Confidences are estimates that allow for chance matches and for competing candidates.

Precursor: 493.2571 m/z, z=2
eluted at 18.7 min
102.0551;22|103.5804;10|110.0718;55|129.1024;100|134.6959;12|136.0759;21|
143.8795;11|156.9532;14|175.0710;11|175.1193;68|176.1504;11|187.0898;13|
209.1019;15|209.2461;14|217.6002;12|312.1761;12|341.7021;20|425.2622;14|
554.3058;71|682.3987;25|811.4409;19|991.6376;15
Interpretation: SSEKELHR, almost certain, 99%
Modifications: none
Formula: C40H68N14O15
Precursor mass error: +0.8 ppm
Matched intensity: 56%
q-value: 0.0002
From protein: Plasma serine protease inhibitor (SERPINA5, P05154)
Precursor neutral mass: 984.500 Da
Order not shown by the fragments: none
Ion assignments: 102.0551: imm E, 110.0718: imm H, 175.0710: b2, 175.1193: y1, 312.1761: y2, 341.7021: y5++, 425.2622: y3, 554.3058: y4, 682.3987: y5, 811.4409: y6

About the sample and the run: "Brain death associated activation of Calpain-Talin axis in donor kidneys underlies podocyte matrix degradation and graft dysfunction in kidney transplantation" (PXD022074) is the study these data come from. The biological material was derived from Homo sapiens. Conditions of this sample: run type: fraction series; material: kidney cortex biopsy, pooled; fraction: gel slice 14. The protease used was trypsin. The spectra were recorded on Q Exactive HF.